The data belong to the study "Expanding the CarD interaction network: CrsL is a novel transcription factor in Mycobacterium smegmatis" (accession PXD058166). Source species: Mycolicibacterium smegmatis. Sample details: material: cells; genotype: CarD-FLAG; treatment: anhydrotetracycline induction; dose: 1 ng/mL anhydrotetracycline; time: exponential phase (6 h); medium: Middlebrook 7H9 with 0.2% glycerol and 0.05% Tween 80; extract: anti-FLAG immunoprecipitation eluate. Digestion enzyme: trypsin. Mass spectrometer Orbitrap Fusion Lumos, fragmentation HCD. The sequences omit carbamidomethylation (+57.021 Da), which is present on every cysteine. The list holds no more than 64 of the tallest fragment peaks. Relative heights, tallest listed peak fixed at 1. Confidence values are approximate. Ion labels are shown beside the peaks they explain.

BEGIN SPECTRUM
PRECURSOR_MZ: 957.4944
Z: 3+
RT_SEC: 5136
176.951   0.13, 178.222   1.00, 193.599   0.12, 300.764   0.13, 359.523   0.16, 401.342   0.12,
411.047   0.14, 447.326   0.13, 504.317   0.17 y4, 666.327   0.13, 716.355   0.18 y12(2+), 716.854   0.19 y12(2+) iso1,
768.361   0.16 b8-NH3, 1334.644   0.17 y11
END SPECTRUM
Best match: LFGPGNQAPLSFPIPGWNVCVDFPIK (60%)